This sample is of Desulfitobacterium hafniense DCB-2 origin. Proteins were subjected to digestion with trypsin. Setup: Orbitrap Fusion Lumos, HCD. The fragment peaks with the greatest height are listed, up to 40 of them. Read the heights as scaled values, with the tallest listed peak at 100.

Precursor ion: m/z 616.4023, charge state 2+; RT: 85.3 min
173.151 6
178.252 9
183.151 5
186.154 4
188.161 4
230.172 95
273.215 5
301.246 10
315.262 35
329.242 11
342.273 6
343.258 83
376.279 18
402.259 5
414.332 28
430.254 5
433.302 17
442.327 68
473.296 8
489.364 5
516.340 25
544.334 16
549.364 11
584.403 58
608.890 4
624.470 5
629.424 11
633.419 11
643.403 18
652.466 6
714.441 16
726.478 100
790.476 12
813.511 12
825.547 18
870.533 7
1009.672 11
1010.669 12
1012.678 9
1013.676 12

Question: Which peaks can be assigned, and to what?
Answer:
376.279 y1 +K(tmt)
433.302 y2 +G
790.476 y5 +PLM(ox)
343.258 b1 +(tmt)-L
442.327 b2 +V
652.466 b4 +PL
516.340 y3-CH4SO
629.424 y4-CH4SO
726.478 y5-CH4SO
825.547 y6-CH4SO
315.262 a1
414.332 a2
624.470 a4
584.403 precursor-CH4SO(2+)
230.172 whole tag

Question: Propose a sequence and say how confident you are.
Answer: (tmt)-LVPLM(ox)GK(tmt)
Confidence in the match: 99%
Other candidates: none

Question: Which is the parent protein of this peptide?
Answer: Demethylmenaquinone methyltransferase (menG, Q24W96), residues 191 to 197.

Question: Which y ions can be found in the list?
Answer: y1, y2 and y5.